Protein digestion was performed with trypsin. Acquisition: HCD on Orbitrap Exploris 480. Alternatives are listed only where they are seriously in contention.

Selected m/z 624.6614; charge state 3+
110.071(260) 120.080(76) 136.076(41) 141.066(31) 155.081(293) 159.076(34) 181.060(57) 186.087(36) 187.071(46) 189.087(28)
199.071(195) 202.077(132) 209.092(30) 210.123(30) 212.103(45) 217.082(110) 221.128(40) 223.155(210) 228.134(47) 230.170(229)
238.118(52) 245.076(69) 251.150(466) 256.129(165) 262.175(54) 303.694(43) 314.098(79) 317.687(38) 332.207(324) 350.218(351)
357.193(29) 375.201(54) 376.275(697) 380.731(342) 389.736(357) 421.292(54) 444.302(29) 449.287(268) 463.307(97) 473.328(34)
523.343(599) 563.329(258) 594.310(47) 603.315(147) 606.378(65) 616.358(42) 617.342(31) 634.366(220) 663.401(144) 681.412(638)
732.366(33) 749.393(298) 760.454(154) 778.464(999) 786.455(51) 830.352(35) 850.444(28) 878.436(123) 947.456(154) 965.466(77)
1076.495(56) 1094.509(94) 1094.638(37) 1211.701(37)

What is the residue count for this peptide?
It contains 15 residues.

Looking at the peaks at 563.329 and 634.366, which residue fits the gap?
They sit 71.037 apart, and that matches alanine (A) (residue mass 71.037).

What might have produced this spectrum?
- HLVVNADESEPGTFK[TMT6plex] 99%

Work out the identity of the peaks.
* 110.071 = immonium H
* 120.080 = immonium F
* 141.066 = int GT-H2O
* 155.081 = int PG
* 159.076 = int GT
* 186.087 = int NA
* 187.071 = int AD
* 189.087 = int ES-CO
* 199.071 = int ES-H2O
* 217.082 = int ES
* 223.155 = a2
* 230.170 = whole tag
* 238.118 = int PGT-H2O
* 245.076 = int DE
* 251.150 = b2
* 256.129 = int PGT
* 262.175 = y2^2
* 303.694 = y3-H2O^2
* 317.687 = b6^2
* 332.207 = b3-H2O
* 350.218 = b3
* 375.201 = b7^2
* 376.275 = y1
* 380.731 = y5-H2O^2
* 389.736 = y5^2
* 421.292 = a4
* 449.287 = b4
* 523.343 = y2
* 563.329 = b5
* 606.378 = y3-H2O
* 616.358 = b6-H2O
* 617.342 = b6-NH3
* 634.366 = b6
* 663.401 = y4-H2O
* 681.412 = y4
* 732.366 = b7-NH3
* 749.393 = b7
* 760.454 = y5-H2O
* 778.464 = y5
* 850.444 = a8
* 878.436 = b8
* 947.456 = b9-H2O
* 965.466 = b9
* 1076.495 = b10-H2O
* 1094.509 = b10

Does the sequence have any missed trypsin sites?
No missed sites.